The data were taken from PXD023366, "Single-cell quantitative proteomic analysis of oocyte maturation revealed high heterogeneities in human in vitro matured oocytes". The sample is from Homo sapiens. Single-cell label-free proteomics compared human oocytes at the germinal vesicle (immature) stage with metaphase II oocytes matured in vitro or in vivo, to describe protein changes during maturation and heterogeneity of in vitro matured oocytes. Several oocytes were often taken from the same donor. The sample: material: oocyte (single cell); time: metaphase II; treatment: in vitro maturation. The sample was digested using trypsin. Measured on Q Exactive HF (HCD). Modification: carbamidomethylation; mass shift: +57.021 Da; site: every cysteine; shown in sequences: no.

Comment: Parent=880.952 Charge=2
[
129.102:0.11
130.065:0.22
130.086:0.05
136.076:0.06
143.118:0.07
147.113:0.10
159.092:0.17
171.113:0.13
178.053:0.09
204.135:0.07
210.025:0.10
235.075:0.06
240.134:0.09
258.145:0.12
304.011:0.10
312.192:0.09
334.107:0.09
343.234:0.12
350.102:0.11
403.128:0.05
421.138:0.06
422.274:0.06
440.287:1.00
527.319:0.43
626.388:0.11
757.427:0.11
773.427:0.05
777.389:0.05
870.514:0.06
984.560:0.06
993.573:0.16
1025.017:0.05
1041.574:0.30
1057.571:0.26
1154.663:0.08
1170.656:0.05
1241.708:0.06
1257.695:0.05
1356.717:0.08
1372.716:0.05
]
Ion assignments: 147.113 = y1; 343.234 = y3; 440.287 = y4; 527.319 = y5; 626.388 = y6; 757.427 = y7; 870.514 = y8; 984.560 = y9; 1041.574 = y10; 1154.663 = y11; 1356.717 = y13; 171.113 = b2; 258.145 = b3; 129.102 = y1-H2O; 130.086 = y1-NH3; 422.274 = y4-H2O; 240.134 = b3-H2O; 143.118 = a2; 235.075 = int SM[+15.9949]; 350.102 = int SM[+15.9949]D; 421.138 = int ASM[+15.9949]D
Candidate peptides:
1) VASM[+15.9949]DSIGNLMVSPPVK | 95%
Modified residues: oxidation on M4
Chemical formula: C75H129N19O25S2
Monoisotopic mass: 1759.8848 Da
Matched intensity: 65%
Protein: Inactive protein-arginine deiminase type-6 (PADI6, Q6TGC4)
Measured neutral mass: 1759.889 Da
Order not shown by the fragments: V1-A2, D5-S6, P15-V16